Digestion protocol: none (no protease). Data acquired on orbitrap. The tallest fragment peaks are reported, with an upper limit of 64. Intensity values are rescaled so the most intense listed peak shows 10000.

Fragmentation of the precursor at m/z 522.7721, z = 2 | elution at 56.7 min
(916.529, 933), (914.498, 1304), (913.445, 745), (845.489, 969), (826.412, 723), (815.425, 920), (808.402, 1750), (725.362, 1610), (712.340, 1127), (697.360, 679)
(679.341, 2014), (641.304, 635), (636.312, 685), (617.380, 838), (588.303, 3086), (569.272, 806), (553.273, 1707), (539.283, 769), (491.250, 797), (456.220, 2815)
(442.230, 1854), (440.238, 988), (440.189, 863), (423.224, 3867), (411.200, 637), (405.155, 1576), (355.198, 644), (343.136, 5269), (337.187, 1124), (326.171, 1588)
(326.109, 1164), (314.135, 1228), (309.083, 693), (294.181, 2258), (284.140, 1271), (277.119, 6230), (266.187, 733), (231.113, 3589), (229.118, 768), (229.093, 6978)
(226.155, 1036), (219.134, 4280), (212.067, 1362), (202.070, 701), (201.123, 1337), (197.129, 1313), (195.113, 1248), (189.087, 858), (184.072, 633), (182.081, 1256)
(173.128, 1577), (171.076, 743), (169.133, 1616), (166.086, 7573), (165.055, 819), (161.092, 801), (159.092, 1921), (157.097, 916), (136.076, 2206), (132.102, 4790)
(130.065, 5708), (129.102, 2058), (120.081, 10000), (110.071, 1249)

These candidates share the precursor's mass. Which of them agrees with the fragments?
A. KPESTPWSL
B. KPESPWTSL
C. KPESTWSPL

Choice B (KPESPWTSL). Matched b and y ion counts: 7 for A, 9 for B and 5 for C.

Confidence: 0.99
Annotation: [(132.102, "y1"), (159.092, "W immonium"), (201.123, "y2-H2O"), (219.134, "y2"), (226.155, "b2"), (337.187, "b3-H2O"), (355.198, "b3"), (442.230, "b4"), (539.283, "b5"), (725.362, "b6"), (808.402, "b7-H2O"), (826.412, "b7"), (913.445, "b8")]
Probable second peptide in the scan: NNNIPPVEF [z=2] - y1 166.086, b2 229.093, b3 343.136, b4 456.220, y4 491.250, b5 553.273, y5 588.303, y7 815.425